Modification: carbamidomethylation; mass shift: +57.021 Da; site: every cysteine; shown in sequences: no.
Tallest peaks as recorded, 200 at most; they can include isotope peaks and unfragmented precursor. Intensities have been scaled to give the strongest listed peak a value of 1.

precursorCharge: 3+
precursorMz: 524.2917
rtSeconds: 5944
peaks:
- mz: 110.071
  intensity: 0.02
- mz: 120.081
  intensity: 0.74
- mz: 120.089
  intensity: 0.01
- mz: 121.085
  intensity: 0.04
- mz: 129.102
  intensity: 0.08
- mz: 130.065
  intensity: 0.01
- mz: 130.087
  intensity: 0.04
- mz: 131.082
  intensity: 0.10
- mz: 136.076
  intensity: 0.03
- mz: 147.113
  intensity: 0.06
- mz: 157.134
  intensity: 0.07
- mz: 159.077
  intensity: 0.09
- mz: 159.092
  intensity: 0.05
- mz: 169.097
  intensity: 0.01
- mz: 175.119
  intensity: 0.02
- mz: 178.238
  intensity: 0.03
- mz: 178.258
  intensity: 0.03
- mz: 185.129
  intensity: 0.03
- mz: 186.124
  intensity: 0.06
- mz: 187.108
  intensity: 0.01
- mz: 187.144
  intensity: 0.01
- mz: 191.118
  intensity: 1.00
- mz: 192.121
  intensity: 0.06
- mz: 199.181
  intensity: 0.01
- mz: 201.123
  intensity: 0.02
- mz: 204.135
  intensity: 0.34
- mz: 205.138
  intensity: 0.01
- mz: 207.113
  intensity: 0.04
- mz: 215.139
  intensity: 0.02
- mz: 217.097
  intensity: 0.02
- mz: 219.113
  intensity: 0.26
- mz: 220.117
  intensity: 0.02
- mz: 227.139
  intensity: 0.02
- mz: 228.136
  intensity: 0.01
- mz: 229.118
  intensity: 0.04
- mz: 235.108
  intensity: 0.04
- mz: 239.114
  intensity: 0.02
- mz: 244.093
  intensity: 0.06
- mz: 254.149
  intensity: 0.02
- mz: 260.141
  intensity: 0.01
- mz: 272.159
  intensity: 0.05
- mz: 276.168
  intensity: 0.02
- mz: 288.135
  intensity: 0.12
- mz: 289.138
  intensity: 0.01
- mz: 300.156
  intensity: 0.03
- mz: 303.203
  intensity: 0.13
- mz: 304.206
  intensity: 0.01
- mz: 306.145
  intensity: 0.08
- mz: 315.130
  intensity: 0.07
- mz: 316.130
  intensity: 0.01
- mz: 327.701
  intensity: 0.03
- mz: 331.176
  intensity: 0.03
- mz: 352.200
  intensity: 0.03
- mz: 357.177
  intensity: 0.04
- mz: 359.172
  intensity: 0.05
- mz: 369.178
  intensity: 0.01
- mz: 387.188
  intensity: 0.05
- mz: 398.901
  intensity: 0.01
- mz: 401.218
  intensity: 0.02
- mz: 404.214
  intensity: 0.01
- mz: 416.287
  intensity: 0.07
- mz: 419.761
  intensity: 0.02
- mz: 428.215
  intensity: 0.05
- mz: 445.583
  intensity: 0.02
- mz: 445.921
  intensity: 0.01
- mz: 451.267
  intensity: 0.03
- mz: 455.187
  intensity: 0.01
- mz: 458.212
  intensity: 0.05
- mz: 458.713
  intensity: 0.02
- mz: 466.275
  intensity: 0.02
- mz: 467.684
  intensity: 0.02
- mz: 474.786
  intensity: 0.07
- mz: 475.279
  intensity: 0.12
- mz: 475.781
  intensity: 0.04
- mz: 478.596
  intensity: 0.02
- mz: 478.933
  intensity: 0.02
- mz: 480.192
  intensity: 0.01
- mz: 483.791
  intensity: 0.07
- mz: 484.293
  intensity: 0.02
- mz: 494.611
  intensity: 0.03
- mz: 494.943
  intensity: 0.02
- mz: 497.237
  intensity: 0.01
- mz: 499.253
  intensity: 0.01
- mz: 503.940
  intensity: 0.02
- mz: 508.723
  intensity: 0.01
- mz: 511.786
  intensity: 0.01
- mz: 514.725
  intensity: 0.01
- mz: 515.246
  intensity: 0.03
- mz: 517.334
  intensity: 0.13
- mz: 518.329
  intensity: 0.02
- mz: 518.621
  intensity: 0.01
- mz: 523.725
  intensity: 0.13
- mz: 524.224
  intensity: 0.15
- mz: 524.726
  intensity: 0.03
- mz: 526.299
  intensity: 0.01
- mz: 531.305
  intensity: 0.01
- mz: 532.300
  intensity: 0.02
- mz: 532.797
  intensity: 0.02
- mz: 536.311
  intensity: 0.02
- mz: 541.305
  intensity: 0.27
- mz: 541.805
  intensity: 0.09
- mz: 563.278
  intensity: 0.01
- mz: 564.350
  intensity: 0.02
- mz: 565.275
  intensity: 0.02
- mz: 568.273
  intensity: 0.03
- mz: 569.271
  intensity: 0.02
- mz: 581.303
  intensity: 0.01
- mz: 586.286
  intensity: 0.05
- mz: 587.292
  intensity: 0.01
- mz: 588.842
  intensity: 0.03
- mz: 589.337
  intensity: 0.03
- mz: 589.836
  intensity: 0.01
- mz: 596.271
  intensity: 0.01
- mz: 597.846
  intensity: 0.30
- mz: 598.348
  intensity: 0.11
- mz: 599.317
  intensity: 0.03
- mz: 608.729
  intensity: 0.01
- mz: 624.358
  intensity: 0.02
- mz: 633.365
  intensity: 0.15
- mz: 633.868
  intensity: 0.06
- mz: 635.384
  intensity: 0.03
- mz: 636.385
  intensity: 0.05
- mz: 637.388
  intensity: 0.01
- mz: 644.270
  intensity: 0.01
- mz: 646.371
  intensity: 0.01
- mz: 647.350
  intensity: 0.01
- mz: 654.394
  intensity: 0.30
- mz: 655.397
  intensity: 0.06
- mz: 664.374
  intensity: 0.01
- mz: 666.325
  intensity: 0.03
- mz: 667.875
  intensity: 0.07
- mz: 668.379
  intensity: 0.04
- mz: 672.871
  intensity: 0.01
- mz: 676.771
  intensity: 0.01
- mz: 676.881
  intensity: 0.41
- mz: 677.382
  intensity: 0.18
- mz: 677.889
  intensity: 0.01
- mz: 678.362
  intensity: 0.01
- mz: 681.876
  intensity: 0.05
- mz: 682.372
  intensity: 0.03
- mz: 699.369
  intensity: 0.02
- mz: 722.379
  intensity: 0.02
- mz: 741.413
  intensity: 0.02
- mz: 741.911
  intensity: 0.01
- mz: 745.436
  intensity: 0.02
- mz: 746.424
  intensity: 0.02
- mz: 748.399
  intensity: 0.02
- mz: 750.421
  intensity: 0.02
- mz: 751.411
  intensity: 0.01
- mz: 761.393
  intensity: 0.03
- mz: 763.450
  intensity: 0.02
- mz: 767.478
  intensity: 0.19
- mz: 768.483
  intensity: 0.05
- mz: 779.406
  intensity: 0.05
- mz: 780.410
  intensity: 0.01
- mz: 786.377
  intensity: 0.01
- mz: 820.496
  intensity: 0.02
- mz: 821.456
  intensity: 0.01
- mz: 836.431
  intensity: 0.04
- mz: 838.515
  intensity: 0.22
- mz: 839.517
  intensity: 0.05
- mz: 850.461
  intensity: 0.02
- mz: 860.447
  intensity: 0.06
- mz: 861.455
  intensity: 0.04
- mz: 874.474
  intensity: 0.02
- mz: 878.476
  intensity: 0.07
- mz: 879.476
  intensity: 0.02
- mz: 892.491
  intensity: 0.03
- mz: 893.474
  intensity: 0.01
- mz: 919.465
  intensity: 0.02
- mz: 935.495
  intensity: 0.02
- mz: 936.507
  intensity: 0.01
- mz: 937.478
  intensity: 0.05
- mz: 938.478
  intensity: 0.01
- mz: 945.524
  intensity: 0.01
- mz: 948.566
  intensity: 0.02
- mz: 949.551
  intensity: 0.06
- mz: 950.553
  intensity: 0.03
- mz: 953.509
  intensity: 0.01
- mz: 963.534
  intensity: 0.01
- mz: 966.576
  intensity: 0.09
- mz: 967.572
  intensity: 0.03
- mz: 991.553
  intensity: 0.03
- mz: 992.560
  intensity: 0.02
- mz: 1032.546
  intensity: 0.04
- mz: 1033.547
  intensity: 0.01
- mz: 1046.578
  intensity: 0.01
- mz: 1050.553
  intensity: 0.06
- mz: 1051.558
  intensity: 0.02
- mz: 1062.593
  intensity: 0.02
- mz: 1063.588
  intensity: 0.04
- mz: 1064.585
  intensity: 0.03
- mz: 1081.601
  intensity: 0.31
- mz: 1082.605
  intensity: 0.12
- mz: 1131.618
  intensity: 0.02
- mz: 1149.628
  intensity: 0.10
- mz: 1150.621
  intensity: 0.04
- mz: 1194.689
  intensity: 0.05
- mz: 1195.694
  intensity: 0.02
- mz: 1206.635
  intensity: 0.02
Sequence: AFSAIDQAIHTLVGK
Match probability: 99%
Elemental formula: C71H115N19O21; Mass error: +1.1 ppm; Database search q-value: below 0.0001; Observed mass: 1569.853 Da
Identified fragments: 147.113: y1, 204.135: y2, 303.203: y3, 416.287: y4, 517.334: y5, 654.394: y6, 327.701: y6^2+, 767.478: y7, 838.515: y8, 419.761: y8^2+, 966.576: y9, 483.791: y9^2+, 1081.601: y10, 541.305: y10^2+, 1194.689: y11, 597.846: y11^2+, 633.365: y12^2+, 676.881: y13^2+, 750.421: y14^2+, 219.113: b2, 306.145: b3, 129.102: y1-H2O, 130.087: y1-NH3, 186.124: y2-H2O, 187.108: y2-NH3, 636.385: y6-H2O, 948.566: y9-H2O, 949.551: y9-NH3, 474.786: y9-H2O^2+, 475.279: y9-NH3^2+, 1063.588: y10-H2O, 532.300: y10-H2O^2+, 588.842: y11-H2O^2+, 589.337: y11-NH3^2+, 624.358: y12-H2O^2+, 667.875: y13-H2O^2+, 741.413: y14-H2O^2+, 288.135: b3-H2O, 359.172: b4-H2O, 786.377: b8-H2O, 191.118: a2, 518.621: precursor-NH3^3+, 131.082: internal SA-CO, 157.134: internal AI-CO, 159.077: internal SA, 185.129: internal AI, 187.144: internal TL-CO, 201.123: internal ID-CO, 207.113: internal FS-CO, 215.139: internal TL, 217.097: internal FS-H2O, 229.118: internal ID, 235.108: internal FS, 239.114: internal HT, 244.093: internal DQ, 254.149: internal SAI-H2O, 272.159: internal SAI, 300.156: internal AID, 315.130: internal DQA, 352.200: internal IHT, 357.177: internal IDQ, 387.188: internal SAID, 428.215: internal AIDQ, 451.267: internal HTLV, 110.071: imm H, 120.081: imm F, 121.085: imm F isotope, 192.121: a2 isotope, 205.138: y2 isotope, 220.117: b2 isotope, 289.138: b3-H2O isotope, 304.206: y3 isotope, 316.130: internal DQA isotope, 475.781: y9-NH3^2+ isotope, 484.293: y9^2+ isotope, 532.797: y10-H2O^2+ isotope, 541.805: y10^2+ isotope, 589.836: y11-NH3^2+ isotope, 598.348: y11^2+ isotope, 633.868: y12^2+ isotope, 637.388: y6-H2O isotope, 655.397: y6 isotope, 668.379: y13-H2O^2+ isotope, 677.382: y13^2+ isotope, 677.889: y13^2+ 2nd isotope, 741.911: y14-H2O^2+ isotope, 768.483: y7 isotope, 839.517: y8 isotope, 950.553: y9-NH3 isotope, 967.572: y9 isotope, 1064.585: y10-H2O isotope, 1082.605: y10 isotope, 1195.694: y11 isotope

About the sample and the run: Sample origin: Moorella thermoacetica ATCC 39073. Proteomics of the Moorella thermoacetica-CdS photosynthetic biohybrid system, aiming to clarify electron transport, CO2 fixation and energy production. Sample conditions: strain: ATCC 39073. Proteins were proteolysed with trypsin. The instrument in this experiment was Orbitrap Fusion Lumos; ions were fragmented by HCD.